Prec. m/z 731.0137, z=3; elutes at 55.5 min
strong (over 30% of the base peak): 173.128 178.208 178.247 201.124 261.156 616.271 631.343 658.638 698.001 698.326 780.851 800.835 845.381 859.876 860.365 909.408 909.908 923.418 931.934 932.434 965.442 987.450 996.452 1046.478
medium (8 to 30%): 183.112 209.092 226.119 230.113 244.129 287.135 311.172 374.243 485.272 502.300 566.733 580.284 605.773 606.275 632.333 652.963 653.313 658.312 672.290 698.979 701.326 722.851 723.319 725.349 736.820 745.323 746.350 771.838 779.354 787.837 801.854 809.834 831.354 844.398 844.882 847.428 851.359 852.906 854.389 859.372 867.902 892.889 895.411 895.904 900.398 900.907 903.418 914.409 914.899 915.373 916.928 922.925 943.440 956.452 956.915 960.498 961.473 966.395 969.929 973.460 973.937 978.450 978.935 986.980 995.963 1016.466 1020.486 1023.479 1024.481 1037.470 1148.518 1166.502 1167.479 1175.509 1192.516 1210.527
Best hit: VTQGTFSFLPDLTDEQINK with a calcium ion in place of two protons (+37.947 Da) (unlocalised) (probable, 90%)
Observed mass: 2190.019 Da
Peaks accounted for: y16++ M+1 (932.434); a2+ (173.128); y2+ (261.156); y16++ (931.934); y16-NH3++ (923.418); y17-NH3++ (987.450); b2+ (201.124); y5+ (631.343); y18++ (1046.478); y17++ (995.963); y10+ (1210.527); y2-NH3+ (244.129); y8+ (960.498); y16-H2O++ (922.925); b3-H2O+ (311.172); y14++ (852.906); y15++ (903.418); y7+ (847.428); b2-H2O+ (183.112); y13++ (779.354); precursor-NH3+++ (725.349); y18-H2O++ (1037.470); y3+ (374.243); y4+ (502.300); y4-NH3+ (485.272); y10-H2O+ (1192.516); int. TQG (287.135); y11-H2O++ (653.313); y10++ (605.773)

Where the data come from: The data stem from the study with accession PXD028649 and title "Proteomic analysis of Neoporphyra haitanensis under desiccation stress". Source species: Pyropia haitanensis. The sample: material: thalli; treatment: desiccation to 5% relative water content. The peptides come from proteins digested with trypsin. Instrument: Orbitrap Fusion Lumos (fragmentation by HCD).